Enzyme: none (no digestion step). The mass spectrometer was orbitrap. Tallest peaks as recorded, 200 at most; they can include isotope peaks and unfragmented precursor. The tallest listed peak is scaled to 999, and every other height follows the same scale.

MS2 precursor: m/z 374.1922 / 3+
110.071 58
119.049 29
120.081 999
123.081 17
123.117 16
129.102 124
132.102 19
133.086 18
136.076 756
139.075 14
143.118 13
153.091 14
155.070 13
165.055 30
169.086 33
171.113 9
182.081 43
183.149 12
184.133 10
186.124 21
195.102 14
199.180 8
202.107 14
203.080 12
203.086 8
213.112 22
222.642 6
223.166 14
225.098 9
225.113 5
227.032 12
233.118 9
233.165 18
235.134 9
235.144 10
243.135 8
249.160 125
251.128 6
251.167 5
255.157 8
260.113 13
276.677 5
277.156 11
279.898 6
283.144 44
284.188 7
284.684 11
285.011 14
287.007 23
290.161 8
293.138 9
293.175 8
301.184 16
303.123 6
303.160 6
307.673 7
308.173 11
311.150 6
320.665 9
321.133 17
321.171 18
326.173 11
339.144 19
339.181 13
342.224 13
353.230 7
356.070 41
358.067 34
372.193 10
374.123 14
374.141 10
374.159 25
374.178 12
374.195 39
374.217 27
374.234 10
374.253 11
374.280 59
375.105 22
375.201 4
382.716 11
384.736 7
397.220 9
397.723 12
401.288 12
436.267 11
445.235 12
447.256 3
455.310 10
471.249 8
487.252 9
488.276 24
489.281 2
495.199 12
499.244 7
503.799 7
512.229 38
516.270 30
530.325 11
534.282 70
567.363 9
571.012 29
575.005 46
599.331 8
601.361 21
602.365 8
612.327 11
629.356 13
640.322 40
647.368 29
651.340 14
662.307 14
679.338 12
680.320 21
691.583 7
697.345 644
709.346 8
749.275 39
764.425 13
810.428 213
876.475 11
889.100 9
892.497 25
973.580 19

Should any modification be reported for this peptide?
No, there is none to report.

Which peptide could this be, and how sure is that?
FYLGKRCAY (near certain, 99%)

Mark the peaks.
y1 +Y 182.08, y4 +RCA 512.23, y5 +K 640.32, y5 2+ 320.67, y6 +G 697.35, y6 3+ 233.12, y7 +L 810.43, y8 2+ +Y 487.25, y4-NH3 495.20, y6-NH3 680.32, a2 283.14, internal-LG-CO 143.12, internal-LG 171.11, internal-GK 186.12, internal-YL-CO 249.16, internal-YL 277.16, internal-GKR 342.22, internal-GKRC 445.24, internal-LGKR 455.31, Imm-F 120.08, Imm-Y 136.08